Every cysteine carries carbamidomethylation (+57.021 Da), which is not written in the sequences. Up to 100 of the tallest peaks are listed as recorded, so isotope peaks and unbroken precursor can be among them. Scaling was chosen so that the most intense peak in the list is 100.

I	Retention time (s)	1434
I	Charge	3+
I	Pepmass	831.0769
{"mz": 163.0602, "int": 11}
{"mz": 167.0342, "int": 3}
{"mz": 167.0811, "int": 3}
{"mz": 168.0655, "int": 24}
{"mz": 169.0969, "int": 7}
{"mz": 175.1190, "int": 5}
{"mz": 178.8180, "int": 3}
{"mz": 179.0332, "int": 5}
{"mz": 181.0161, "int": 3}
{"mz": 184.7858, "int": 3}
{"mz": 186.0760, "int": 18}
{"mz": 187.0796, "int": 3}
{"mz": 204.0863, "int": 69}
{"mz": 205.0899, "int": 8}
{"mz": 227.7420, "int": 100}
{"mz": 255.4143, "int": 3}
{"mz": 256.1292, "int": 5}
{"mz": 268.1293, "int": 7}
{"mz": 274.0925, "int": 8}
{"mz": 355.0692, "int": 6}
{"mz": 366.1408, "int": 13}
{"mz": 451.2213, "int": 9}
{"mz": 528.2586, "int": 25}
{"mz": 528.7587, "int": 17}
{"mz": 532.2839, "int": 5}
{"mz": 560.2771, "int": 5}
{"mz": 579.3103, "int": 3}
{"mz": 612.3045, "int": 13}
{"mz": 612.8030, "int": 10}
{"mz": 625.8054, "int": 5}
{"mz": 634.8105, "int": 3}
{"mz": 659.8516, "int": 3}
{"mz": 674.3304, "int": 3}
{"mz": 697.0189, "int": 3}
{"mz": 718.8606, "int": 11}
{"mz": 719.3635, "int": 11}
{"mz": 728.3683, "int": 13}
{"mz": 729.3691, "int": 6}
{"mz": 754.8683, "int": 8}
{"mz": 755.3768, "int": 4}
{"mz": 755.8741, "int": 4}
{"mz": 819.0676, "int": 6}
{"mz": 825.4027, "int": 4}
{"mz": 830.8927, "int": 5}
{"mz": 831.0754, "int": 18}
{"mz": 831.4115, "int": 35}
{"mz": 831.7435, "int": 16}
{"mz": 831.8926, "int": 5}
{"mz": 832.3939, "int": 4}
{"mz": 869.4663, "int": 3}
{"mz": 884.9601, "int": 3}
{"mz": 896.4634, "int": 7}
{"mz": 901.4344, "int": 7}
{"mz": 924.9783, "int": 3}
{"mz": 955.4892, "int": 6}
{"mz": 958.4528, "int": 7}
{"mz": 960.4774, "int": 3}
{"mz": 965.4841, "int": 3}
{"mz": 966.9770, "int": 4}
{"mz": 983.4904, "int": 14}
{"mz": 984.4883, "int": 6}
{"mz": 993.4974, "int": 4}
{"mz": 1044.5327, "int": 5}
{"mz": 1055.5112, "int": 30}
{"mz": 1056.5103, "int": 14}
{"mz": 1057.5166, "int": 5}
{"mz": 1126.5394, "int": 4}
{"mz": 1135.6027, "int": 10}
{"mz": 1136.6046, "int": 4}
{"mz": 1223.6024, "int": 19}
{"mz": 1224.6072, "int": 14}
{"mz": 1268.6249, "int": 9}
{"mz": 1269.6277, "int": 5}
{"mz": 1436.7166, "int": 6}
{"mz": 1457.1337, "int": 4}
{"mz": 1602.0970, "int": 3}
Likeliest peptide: RSSGTAPAPASPSTPAPGPGGEAESVR, probability 90%
Modified residues: none; Formula: C103H167N33O39; Calculated mass: 2490.2099 Da; Intensity explained: 51%; Bonds covered: 10 of 26; Measured neutral mass: 2490.209 Da; Residues whose order the peaks leave open: R1-A6, P7-A8, P9-A10, P12-T14, P19-V26
Fragment ions: y1+ (175.1190), int. PAS (256.1292), y9++ (451.2213), y11++ (528.2586), y11++ isotope (528.7587), a6+ (532.2839), b6+ (560.2771), y13++ (612.3045), y13++ isotope (612.8030), b14-H2O++ (625.8054), b14++ (634.8105), b15-H2O++ (674.3304), b16++ (718.8606), b16++ isotope (719.3635), b8+ (728.3683), b8+ isotope (729.3691), y16++ (754.8683), y16++ isotope (755.3768), y16++ 2nd isotope (755.8741), prec-NH3+++ (825.4027), prec+++ (831.0754), prec+++ isotope (831.4115), prec+++ 2nd isotope (831.7435), b10+ (896.4634), y9+ (901.4344), a11+ (955.4892), y10+ (958.4528), b11-H2O+ (965.4841), b11+ (983.4904), b11+ isotope (984.4883), y11+ (1055.5112), y11+ isotope (1056.5103), y11+ 2nd isotope (1057.5166), y12+ (1126.5394), y13+ (1223.6024), y13+ isotope (1224.6072), b14+ (1268.6249), b14+ isotope (1269.6277), b16+ (1436.7166)

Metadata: Protein digestion was performed with trypsin. Ions fragmented via HCD.